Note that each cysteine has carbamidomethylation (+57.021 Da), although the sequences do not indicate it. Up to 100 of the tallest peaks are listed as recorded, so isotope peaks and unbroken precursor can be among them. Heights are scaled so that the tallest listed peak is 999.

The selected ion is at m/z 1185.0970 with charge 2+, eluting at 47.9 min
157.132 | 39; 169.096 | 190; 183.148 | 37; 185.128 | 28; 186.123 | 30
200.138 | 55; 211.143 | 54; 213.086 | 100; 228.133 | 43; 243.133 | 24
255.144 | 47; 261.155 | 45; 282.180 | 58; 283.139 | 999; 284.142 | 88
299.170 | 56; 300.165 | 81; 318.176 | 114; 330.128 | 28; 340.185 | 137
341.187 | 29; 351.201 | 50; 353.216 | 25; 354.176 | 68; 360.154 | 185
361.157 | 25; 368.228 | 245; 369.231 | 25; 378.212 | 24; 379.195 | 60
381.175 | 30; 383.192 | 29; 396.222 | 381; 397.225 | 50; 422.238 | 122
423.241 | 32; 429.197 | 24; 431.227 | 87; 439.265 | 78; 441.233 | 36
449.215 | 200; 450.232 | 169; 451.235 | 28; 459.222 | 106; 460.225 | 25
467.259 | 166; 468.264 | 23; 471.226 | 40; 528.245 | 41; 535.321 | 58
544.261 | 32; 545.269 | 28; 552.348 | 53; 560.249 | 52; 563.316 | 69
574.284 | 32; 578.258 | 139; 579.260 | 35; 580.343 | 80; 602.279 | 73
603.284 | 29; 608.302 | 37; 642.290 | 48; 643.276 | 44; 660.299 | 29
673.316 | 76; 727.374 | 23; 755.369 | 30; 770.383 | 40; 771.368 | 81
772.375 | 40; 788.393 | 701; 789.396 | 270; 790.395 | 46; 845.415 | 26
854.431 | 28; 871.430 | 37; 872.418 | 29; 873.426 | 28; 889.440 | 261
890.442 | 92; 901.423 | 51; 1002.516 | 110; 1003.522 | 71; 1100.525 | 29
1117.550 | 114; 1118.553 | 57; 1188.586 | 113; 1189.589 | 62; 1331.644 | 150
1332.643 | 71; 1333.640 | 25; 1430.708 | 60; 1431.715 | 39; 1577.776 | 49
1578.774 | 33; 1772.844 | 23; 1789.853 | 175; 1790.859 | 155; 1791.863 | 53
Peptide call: ALPANLPDFVE[Methyl]ADITPLEMGNK
P(correct): 0.90
Competing matches: nothing close
Modified residues: methylation on E11
Chemical formula: C106H169N25O34S
Mass error: -8.0 ppm
Backbone bonds with an ion: 17 of 21
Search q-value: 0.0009
Protein: Large ribosomal subunit protein bL25 (rplY, A5FKV4)
Location: 132-153
Organism: Flavobacterium johnsoniae
Residues the ladder does not order: A1-L2, P7-D8, P16-L17, N21-K22
Fragment ions: [(261.16, "y2"), (318.18, "y3"), (449.22, "y4"), (578.26, "y5"), (788.39, "y7"), (889.44, "y8"), (1002.52, "y9"), (1117.55, "y10"), (1188.59, "y11"), (1331.64, "y12"), (1430.71, "y13"), (1577.78, "y14"), (1789.85, "y16"), (185.13, "b2"), (282.18, "b3"), (353.22, "b4"), (467.26, "b5"), (580.34, "b6"), (300.17, "y3-H2O"), (560.25, "y5-H2O"), (770.38, "y7-H2O"), (771.37, "y7-NH3"), (871.43, "y8-H2O"), (872.42, "y8-NH3"), (1100.53, "y10-NH3"), (1772.84, "y16-NH3"), (450.23, "b5-NH3"), (563.32, "b6-NH3"), (157.13, "a2"), (439.27, "a5"), (552.35, "a6"), (169.10, "internal-PA"), (183.15, "internal-LP-CO"), (200.14, "internal-NL-CO"), (211.14, "internal-LP"), (213.09, "internal-PD"), (228.13, "internal-NL"), (243.13, "internal-VE[Methyl]"), (283.14, "internal-PAN"), (299.17, "internal-ANL"), (330.13, "internal-E[Methyl]AD"), (340.19, "internal-PLE"), (360.15, "internal-PDF"), (396.22, "internal-LPAN"), (429.20, "internal-VE[Methyl]AD"), (441.23, "internal-TPLE"), (459.22, "internal-PDFV"), (471.23, "internal-PLEM"), (528.25, "internal-PLEMG"), (602.28, "internal-PDFVE[Methyl]"), (608.30, "internal-PANLPD"), (642.29, "internal-PLEMGN"), (673.32, "internal-PDFVE[Methyl]A"), (284.14, "internal-PAN 13C"), (341.19, "internal-PLE 13C"), (361.16, "internal-PDF 13C"), (397.23, "internal-LPAN 13C"), (451.24, "b5-NH3 13C"), (460.23, "internal-PDFV 13C"), (468.26, "b5 13C"), (579.26, "y5 13C"), (603.28, "internal-PDFVE[Methyl] 13C"), (772.38, "y7-NH3 13C"), (789.40, "y7 13C"), (790.40, "y7 13C2"), (873.43, "y8-NH3 13C"), (890.44, "y8 13C"), (1003.52, "y9 13C"), (1118.55, "y10 13C"), (1189.59, "y11 13C"), (1332.64, "y12 13C"), (1333.64, "y12 13C2"), (1431.72, "y13 13C"), (1578.77, "y14 13C"), (1790.86, "y16 13C"), (1791.86, "y16 13C2")]

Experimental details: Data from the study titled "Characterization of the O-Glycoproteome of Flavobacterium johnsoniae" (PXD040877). The sample originates from Flavobacterium johnsoniae UW101. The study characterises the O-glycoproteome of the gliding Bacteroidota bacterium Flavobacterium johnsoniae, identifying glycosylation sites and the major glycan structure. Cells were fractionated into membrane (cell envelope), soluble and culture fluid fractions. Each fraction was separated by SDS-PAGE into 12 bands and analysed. Experimental condition: strain: UW101; material: soluble fraction; extract: SDS-PAGE gel bands, trypsin digest. The peptides come from proteins digested with trypsin. Instrument of acquisition: Orbitrap Fusion Lumos.